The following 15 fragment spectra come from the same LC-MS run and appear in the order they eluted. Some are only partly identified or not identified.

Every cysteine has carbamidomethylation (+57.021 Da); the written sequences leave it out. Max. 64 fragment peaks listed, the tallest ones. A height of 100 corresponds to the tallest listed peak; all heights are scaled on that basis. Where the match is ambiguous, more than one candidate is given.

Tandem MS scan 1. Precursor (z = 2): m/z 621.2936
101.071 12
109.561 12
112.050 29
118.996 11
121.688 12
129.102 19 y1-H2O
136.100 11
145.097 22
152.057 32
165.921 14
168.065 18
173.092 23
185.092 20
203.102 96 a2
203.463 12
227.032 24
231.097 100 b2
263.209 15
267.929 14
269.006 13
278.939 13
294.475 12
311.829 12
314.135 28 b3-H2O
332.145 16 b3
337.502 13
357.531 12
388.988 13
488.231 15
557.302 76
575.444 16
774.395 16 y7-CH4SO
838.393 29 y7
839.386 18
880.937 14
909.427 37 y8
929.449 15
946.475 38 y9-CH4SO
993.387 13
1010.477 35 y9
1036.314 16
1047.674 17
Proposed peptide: TETASTLM[Oxidation]ENK selected as M+1 - 0.45 / none of these - 0.55
Measured neutral mass: 1240.573 Da (M+1 peak)

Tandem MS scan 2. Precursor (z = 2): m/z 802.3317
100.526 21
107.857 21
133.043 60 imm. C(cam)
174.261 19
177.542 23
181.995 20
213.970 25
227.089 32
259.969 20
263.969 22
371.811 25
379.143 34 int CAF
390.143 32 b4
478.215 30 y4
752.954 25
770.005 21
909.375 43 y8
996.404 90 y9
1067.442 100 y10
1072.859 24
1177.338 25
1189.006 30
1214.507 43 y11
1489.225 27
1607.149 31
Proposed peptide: GTCAFASSTDQSEDK - 0.90
Measured neutral mass: 1602.649 Da

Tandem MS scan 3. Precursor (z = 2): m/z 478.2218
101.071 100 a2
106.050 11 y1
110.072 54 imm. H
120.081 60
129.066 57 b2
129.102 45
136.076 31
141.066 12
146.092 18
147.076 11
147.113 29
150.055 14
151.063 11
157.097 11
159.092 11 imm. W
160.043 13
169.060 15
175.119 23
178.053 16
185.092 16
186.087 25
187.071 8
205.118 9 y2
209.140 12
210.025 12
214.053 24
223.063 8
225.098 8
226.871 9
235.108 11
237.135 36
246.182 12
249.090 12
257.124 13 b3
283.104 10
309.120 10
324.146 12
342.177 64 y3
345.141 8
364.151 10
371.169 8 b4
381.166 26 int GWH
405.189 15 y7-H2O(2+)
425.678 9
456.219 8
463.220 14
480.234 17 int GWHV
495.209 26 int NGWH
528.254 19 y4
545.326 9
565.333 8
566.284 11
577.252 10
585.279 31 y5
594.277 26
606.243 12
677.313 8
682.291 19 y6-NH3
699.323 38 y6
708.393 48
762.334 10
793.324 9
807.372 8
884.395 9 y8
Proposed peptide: AGQNGWHVS - 0.99
Measured neutral mass: 954.429 Da

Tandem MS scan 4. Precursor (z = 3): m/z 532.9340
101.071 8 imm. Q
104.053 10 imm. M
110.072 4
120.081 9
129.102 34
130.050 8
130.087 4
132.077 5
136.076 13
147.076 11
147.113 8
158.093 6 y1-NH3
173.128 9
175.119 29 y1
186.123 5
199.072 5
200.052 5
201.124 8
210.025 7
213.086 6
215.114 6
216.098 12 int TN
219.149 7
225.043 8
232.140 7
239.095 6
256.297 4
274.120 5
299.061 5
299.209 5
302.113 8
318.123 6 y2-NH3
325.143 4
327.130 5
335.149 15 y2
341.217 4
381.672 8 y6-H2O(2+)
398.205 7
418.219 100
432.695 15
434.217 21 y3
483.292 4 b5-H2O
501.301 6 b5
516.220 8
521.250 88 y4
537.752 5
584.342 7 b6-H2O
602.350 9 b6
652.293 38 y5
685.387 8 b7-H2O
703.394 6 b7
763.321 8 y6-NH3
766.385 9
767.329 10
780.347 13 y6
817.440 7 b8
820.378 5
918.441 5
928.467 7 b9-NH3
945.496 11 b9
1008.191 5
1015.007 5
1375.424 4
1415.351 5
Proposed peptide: KTGTLTTNQMSVCR - 0.99
Measured neutral mass: 1595.780 Da

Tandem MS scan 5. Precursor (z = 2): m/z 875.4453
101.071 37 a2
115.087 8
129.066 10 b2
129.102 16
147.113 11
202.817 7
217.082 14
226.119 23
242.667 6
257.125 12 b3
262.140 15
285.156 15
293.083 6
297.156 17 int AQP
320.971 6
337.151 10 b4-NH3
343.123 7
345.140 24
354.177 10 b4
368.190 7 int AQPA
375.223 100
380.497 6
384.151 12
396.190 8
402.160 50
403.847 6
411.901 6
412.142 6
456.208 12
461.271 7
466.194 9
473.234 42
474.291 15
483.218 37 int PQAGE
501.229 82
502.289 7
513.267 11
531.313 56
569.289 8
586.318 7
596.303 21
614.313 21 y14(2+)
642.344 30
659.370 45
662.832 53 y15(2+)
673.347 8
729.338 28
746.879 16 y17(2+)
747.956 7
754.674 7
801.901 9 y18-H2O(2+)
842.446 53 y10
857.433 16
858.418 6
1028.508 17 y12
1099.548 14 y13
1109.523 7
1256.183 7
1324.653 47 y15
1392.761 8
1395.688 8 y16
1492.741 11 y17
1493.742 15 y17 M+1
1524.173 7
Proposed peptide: GAQPAPQAGEPGSGLGAGAR selected as M+1 - 0.90
Taxon: Sus scrofa; Measured neutral mass: 1748.876 Da (M+1 peak)

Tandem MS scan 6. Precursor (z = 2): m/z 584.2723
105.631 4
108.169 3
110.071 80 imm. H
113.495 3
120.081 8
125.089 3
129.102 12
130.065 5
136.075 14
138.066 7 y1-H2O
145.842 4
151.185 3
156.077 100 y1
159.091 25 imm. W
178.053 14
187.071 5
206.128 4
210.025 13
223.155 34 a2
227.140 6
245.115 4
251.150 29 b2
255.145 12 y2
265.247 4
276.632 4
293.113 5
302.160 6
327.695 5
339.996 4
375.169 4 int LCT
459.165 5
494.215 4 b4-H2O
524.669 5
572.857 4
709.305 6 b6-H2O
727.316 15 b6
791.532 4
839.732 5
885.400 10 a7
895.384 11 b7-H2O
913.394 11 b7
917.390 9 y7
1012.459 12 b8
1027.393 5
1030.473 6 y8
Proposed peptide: HLCTNTWVH - 0.99
Measured neutral mass: 1166.530 Da

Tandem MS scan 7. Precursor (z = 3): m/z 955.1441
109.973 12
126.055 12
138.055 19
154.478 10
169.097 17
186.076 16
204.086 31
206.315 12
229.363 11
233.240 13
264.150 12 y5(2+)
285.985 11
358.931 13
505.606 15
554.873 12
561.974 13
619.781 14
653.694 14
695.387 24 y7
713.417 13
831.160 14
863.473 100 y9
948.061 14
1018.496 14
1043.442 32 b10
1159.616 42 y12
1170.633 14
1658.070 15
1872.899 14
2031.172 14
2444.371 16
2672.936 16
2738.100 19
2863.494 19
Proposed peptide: YSEATEHPGAPPPLQQPAQPAPAPPSAR selected as M+1 - 0.60 / none of these - 0.40
Measured neutral mass: 2862.410 Da (M+1 peak)

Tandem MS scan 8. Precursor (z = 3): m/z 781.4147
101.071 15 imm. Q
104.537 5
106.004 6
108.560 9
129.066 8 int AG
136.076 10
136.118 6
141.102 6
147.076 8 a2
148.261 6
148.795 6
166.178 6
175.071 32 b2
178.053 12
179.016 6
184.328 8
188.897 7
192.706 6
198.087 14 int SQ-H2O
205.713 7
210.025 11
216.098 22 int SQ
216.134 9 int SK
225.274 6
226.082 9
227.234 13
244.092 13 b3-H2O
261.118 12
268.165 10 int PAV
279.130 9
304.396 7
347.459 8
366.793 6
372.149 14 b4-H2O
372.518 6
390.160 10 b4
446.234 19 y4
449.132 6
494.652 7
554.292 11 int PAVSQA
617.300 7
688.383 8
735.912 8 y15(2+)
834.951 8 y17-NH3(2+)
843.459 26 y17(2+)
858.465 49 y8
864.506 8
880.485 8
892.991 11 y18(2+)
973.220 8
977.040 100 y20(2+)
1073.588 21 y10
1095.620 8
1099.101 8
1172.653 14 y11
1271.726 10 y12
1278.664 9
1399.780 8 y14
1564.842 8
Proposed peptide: SSSQPAVSQAGAVVSKPTTLPSSR - 0.90
Measured neutral mass: 2341.222 Da

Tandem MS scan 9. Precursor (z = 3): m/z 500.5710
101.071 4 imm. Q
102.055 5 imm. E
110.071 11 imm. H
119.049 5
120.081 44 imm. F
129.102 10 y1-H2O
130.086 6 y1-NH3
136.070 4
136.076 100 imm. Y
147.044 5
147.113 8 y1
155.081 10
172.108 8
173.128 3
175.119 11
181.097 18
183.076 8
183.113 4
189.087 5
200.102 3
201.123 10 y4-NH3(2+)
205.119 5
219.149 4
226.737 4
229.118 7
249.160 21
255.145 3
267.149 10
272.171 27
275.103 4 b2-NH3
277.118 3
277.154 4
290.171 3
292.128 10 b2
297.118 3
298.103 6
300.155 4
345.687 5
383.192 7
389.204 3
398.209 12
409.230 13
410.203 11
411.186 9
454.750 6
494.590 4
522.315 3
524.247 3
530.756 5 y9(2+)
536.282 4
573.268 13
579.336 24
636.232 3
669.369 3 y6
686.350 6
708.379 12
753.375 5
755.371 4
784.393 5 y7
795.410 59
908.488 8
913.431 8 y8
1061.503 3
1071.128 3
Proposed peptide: YQFFEDNHSAIK selected as M+1 - 0.90
Taxon: Sus scrofa; Measured neutral mass: 1498.691 Da (M+1 peak)

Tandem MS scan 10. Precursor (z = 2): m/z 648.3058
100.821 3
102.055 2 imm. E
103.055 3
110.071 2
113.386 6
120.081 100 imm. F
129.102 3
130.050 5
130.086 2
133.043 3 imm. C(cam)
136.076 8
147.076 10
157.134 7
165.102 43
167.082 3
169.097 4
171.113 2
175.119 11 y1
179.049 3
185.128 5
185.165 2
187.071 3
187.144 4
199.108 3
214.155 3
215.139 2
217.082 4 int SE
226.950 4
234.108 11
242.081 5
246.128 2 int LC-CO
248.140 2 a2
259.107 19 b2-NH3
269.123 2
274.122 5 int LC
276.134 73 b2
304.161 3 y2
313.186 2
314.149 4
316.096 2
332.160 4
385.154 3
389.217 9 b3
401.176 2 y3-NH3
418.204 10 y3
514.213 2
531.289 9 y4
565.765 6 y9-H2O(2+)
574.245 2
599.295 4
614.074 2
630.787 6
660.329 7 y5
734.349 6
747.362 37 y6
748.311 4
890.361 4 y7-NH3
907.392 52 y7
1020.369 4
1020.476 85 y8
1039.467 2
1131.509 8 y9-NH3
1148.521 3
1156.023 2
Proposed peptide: FQLCSEINER - 0.99
Measured neutral mass: 1294.597 Da

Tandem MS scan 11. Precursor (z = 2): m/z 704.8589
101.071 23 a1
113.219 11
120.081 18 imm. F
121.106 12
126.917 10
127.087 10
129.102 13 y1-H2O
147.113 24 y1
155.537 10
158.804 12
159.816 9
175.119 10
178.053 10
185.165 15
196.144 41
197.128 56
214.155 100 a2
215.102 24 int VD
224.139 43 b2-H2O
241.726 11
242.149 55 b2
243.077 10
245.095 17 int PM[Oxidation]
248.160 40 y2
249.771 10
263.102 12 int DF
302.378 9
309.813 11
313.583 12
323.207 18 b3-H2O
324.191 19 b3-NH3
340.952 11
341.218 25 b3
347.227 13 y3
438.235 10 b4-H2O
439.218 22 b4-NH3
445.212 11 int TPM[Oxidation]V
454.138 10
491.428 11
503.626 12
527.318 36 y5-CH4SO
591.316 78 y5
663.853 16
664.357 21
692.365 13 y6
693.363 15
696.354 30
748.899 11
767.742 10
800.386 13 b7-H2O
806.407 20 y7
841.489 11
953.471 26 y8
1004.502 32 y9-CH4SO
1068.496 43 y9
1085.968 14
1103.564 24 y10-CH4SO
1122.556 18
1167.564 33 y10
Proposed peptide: QLVDFNTPM[Oxidation]VTK - 0.95
Measured neutral mass: 1407.703 Da

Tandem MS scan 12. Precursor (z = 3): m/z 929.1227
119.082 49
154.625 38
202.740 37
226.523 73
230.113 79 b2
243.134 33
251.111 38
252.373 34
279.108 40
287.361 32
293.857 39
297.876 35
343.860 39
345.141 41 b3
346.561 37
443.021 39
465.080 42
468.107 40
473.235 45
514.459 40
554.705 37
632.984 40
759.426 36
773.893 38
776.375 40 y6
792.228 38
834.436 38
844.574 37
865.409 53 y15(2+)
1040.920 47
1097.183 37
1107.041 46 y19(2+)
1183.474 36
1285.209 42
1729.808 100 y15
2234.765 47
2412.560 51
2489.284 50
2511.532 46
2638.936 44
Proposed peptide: TQDGVALEIQPLNSQEGIDNEEKEK selected as M+1 - 0.60 / none of these - 0.40
Measured neutral mass: 2784.346 Da (M+1 peak)

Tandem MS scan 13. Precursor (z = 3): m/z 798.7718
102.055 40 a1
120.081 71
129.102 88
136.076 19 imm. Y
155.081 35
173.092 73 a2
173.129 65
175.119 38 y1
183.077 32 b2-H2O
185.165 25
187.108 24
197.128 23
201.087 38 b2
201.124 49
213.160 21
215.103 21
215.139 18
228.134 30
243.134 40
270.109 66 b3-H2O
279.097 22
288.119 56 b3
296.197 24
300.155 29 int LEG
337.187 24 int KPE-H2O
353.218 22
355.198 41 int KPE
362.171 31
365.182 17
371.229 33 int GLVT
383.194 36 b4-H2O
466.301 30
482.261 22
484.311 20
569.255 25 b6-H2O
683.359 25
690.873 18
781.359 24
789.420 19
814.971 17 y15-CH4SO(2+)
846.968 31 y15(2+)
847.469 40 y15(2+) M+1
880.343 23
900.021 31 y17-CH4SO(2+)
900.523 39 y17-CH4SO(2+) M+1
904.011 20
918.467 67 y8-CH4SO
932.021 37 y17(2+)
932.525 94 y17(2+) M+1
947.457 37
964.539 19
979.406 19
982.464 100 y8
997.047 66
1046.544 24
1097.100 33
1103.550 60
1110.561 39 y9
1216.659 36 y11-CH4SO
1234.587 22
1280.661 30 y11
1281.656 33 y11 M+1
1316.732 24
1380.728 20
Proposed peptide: EASLEGLVTIVGLKPETM[Oxidation]YAVR selected as M+2 - 0.90
Measured neutral mass: 2393.294 Da (M+2 peak)

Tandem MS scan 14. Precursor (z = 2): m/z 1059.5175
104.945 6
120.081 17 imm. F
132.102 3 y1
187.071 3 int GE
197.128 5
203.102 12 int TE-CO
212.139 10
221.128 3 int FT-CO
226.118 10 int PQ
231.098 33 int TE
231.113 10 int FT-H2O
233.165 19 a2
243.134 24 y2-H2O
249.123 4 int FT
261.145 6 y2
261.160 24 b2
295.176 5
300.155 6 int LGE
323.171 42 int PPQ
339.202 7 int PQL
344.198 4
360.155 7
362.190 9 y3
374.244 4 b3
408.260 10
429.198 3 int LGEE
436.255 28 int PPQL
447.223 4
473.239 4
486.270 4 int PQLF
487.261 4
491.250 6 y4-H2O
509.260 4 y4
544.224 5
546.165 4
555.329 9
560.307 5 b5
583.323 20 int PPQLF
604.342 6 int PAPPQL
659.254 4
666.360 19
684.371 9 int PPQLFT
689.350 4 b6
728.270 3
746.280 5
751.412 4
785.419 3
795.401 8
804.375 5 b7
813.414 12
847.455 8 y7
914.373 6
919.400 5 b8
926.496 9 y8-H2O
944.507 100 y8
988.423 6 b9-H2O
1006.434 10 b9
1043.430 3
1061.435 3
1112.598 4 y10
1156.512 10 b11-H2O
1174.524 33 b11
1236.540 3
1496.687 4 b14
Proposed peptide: FILGEEDDSPAPPQLFTEL - 0.99
Measured neutral mass: 2117.020 Da

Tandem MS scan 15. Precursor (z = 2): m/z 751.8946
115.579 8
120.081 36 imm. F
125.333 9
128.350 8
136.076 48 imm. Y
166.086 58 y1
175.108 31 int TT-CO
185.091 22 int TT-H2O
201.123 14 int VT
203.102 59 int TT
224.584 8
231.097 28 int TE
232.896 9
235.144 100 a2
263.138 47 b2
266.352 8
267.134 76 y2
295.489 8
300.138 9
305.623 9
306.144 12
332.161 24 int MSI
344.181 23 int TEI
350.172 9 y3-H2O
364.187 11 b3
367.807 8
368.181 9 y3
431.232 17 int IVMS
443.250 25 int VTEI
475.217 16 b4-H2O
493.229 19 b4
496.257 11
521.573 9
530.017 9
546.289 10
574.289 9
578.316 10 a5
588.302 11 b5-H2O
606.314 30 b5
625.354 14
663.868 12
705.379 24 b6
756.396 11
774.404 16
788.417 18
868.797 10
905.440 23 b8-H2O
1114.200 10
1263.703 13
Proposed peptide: YVTEIVMSIVTTF - 0.99
Measured neutral mass: 1501.775 Da

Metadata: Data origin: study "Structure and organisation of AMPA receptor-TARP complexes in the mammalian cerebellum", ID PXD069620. The material is from Sus scrofa domesticus. Synaptosomes were solubilised in digitonin or LMNG, with optional anti-GluA2 pre-depletion, then GluA4 complexes were purified by nanobody. Eluates were reduced, alkylated and trypsin-digested, then desalted on stage tips. Nano-LC C18 Q Exactive Plus DDA top15; MaxQuant LFQ/iBAQ. Experimental condition: material: cerebellar synaptosome AMPA receptor complexes; treatment: GluA4 nanobody (Nb74) pull-down. The protease here was trypsin. The spectra come from Q Exactive Plus, and fragmentation was by HCD.